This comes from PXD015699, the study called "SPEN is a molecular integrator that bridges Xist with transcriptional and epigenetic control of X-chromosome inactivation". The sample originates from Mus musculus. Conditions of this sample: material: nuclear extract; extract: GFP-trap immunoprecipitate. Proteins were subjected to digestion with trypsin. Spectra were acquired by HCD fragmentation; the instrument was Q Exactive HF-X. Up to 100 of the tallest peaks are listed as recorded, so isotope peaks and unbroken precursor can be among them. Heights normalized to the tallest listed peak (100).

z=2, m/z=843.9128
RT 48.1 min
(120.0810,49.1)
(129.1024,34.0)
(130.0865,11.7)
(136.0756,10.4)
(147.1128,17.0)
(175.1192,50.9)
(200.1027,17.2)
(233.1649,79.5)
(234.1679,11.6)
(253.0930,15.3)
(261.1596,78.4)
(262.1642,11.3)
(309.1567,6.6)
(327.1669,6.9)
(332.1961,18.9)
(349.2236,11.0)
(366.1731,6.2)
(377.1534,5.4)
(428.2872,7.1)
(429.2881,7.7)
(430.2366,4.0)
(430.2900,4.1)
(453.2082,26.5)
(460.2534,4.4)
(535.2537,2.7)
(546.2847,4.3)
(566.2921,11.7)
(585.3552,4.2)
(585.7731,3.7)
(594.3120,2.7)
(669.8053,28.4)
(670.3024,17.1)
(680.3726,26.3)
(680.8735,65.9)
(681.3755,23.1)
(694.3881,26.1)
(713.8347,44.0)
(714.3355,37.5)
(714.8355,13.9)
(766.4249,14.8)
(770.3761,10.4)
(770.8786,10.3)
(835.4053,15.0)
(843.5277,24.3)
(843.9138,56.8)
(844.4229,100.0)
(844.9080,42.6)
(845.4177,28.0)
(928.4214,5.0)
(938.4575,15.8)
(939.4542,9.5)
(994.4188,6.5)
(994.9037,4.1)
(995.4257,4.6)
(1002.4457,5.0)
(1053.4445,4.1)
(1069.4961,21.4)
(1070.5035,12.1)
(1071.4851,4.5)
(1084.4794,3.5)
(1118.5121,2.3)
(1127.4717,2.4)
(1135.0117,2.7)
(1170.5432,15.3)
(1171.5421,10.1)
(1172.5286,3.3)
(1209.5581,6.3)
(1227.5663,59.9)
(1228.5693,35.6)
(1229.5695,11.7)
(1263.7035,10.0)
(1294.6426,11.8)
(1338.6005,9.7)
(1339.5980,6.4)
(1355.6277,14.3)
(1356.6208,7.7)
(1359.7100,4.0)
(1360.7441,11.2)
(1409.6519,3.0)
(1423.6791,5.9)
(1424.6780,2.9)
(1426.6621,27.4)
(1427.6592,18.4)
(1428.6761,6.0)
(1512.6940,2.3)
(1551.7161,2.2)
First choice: FLAQGTMEDKIYDR
Reliability: 99%
Runners-up: none close
Error: +1.6 ppm
Bonds covered: 11 of 13
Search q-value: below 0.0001
Source protein: Transcriptional regulator ATRX (Atrx, Q61687)
Residues: 2148-2161
Taxon: Mus musculus
Precursor neutral mass: 1685.811 Da
Fragment matches: 120.0810 [imm F], 136.0756 [imm Y], 175.1192 [y1], 200.1027 [AQ internal], 233.1649 [a2], 234.1679 [a2 13C], 261.1596 [b2], 262.1642 [b2 13C], 332.1961 [b3], 453.2082 [y3], 460.2534 [b4], 535.2537 [y8 2+], 566.2921 [y4], 585.7731 [y9 2+], 669.8053 [y11-NH3 2+], 670.3024 [y11-NH3 2+ 13C], 694.3881 [y5], 713.8347 [y12 2+], 714.3355 [y12 2+ 13C], 714.8355 [y12 2+ 13C2], 770.3761 [y13 2+], 770.8786 [y13 2+ 13C], 835.4053 [p-NH3 2+], 843.9138 [p 2+], 844.4229 [p 2+ 13C], 938.4575 [y7], 939.4542 [y7 13C], 1069.4961 [y8], 1070.5035 [y8 13C], 1170.5432 [y9], 1171.5421 [y9 13C], 1209.5581 [y10-H2O], 1227.5663 [y10], 1228.5693 [y10 13C], 1229.5695 [y10 13C2], 1338.6005 [y11-NH3], 1339.5980 [y11-NH3 13C], 1355.6277 [y11], 1356.6208 [y11 13C], 1426.6621 [y12], 1427.6592 [y12 13C], 1512.6940 [b13]